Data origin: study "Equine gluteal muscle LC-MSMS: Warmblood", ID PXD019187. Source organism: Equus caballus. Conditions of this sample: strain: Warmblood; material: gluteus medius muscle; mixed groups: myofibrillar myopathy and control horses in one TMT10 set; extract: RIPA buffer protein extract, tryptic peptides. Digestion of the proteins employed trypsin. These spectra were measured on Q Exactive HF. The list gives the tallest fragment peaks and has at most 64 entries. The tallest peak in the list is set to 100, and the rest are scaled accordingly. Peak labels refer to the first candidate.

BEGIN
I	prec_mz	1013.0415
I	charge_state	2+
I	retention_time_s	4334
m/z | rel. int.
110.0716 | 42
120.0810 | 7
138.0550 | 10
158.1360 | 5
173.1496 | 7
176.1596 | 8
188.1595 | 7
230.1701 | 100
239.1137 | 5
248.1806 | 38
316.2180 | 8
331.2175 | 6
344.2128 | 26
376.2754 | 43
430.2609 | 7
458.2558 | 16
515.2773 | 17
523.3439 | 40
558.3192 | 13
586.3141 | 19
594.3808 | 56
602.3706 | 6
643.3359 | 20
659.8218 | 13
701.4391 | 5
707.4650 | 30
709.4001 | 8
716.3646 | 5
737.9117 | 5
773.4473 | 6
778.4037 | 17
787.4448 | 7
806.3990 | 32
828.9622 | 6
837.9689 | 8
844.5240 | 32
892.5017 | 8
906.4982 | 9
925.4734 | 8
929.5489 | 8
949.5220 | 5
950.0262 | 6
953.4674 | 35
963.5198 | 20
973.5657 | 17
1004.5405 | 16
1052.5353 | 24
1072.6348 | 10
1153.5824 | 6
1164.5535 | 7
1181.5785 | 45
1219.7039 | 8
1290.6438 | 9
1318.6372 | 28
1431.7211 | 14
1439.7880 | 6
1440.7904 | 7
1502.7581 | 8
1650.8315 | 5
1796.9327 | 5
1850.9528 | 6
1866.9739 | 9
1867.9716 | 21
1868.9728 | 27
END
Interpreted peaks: y1 +K[TMT6plex] (376.2754) | y9 (1318.6372) | y9(2+) (659.8218) | y10 +L (1431.7211) | y10(2+) (716.3646) | b8(2+) (586.3141) | y12-17 (1650.8315) | imm H (110.0716) | imm F (120.0810) | intact tag (230.1701)
Best hit: [TMT6plex]-QHVLM[Oxidation]FAVFDESK[TMT6plex]
Posterior probability: 0.65
Measured neutral mass: 2024.068 Da